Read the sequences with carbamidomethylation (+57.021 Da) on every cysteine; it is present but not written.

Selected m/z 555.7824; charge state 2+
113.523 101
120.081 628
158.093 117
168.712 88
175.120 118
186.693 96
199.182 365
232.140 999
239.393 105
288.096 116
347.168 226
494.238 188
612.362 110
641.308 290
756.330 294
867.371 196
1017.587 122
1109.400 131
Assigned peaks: 120.081 imm F | 158.093 y1-NH3 | 175.120 y1 | 199.182 a2 | 232.140 y2 | 347.168 y3 | 494.238 y4 | 641.308 y5 | 756.330 y6 | 867.371 y7-NH3
Best match: LLQDFFDGR
Confidence: 99%
Mods: none
Calculated mass: 1109.5506 Da
Intensity explained: 80%
Cleavages seen: 6 of 8
Order taken from the database: L1-Q3

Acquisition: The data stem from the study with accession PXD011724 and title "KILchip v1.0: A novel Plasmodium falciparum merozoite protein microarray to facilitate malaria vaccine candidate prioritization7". The sample: organism: Plasmodium falciparum; strain: 3D7; material: purified recombinant protein; extract: in-solution trypsin/Lys-C digest. Proteins were subjected to digestion with trypsin. Measurements were performed with Q Exactive as the instrument.